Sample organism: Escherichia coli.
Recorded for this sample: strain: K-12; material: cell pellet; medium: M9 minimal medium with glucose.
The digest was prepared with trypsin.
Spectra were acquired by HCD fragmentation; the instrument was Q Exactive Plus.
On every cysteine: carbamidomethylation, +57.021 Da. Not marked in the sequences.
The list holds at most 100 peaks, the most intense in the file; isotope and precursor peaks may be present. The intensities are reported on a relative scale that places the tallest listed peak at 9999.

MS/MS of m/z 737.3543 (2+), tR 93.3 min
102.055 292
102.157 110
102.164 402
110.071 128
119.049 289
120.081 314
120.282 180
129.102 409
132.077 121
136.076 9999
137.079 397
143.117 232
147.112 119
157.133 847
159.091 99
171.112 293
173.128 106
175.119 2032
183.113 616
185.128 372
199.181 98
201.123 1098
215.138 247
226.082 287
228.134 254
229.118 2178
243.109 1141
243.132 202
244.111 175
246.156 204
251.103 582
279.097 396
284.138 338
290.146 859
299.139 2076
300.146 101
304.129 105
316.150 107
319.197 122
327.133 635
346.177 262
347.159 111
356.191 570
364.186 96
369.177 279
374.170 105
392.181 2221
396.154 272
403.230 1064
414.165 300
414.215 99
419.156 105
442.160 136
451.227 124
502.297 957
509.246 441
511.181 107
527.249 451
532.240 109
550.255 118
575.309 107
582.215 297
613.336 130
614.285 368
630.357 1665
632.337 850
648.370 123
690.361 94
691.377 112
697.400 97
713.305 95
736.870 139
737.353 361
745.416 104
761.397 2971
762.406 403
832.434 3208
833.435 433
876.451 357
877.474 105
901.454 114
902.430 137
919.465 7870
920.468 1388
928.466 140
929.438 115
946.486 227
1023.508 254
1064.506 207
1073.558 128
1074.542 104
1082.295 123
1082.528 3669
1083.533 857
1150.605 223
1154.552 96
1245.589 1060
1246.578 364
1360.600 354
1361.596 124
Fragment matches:
- 175.119: y1 +R
- 290.146: y2 +D
- 403.230: y3 +L
- 502.297: y4 +V
- 630.357: y5 +Q
- 761.397: y6 +M
- 832.434: y7 +A
- 919.465: y8 +S
- 1082.528: y9 +Y
- 1245.589: y10 +Y
- 229.118: b2 +LD
- 392.181: b3 +Y
- 613.336: y5-NH3
- 901.454: y8-H2O
- 451.227: y8-H2O++
- 374.170: b3-H2O
- 201.123: a2
- 364.186: a3
- 737.353: prec++
- 228.134: int QV
- 251.103: int YS
- 279.097: int DY
- 299.139: int YY-CO
- 327.133: int YY
- 396.154: int YYS-H2O
- 414.165: int YYS
- 442.160: int DYY
- 136.076: imm Y
- 137.079: imm Y iso1
- 762.406: y6 iso1
- 833.435: y7 iso1
- 920.468: y8 iso1
- 1083.533: y9 iso1
Best hit: LDYYSAMQVLDR
Reliability: 0.99
Lower-ranked matches: none close
Modifications: none; Chemical formula: C65H100N16O21S; Theoretical neutral mass: 1472.6970 Da; Explained intensity: 76%; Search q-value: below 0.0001; Species: Escherichia coli; Precursor neutral mass: 1472.694 Da